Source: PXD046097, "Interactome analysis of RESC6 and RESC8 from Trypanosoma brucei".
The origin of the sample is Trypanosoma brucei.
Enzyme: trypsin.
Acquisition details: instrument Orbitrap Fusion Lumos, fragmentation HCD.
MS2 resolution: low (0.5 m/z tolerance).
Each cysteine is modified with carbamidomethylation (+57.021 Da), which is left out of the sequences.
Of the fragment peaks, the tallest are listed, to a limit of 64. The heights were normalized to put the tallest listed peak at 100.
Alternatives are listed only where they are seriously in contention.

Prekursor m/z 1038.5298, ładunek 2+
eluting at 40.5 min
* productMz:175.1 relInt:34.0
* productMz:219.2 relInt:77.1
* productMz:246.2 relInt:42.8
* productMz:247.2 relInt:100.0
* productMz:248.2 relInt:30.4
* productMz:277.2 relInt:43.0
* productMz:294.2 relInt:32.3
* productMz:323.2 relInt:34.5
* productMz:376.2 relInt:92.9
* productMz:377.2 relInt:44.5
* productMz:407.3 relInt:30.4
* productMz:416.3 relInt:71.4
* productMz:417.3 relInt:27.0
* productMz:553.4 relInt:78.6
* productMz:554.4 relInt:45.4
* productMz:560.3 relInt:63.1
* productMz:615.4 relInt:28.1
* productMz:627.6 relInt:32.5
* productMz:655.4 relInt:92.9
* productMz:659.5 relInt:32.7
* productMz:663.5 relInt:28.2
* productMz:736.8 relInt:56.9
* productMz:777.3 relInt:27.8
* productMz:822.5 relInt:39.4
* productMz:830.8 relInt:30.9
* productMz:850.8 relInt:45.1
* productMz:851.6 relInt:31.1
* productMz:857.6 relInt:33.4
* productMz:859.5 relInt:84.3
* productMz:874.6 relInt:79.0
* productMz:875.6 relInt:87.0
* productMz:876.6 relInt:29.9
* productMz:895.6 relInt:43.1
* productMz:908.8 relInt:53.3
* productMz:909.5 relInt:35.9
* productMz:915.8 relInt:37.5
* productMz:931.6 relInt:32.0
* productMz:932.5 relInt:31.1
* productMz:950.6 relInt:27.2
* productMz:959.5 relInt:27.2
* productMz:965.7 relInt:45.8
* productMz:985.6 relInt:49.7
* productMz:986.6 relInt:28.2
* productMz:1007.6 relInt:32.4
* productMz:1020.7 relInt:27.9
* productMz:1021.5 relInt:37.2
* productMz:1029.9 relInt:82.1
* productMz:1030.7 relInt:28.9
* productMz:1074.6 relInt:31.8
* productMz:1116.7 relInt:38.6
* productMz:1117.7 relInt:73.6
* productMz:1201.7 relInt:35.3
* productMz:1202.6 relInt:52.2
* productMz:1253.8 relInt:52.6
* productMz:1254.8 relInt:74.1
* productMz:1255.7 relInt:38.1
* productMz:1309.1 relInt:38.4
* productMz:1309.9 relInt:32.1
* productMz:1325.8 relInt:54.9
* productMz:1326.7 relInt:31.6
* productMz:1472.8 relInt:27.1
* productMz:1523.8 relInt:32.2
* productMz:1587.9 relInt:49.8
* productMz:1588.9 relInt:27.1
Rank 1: VFEIDFAHN[Deamidated]QPSHHGVIK (0.75) or VFEIDFAHNQ[Deamidated]PSHHGVIK (0.15)
Taxon: Trypanosoma brucei
What each peak is, assuming the first: y4 (416.3); y5 (553.4); y7 (777.3); y8 (874.6); y10 (1117.7); y11 (1254.8); y12 (1325.8); y12^2 (663.5); y13 (1472.8); y14 (1587.9); y16^2 (915.8); b2 (247.2); b3 (376.2); b7 (822.5); b8 (959.5); b9 (1074.6); b10 (1202.6); b13 (1523.8); b17^2 (965.7); a2 (219.2); parent-H2O^2 (1029.9); y4 13C (417.3); y11 13C (1255.7); y12 13C (1326.7); y14 13C (1588.9)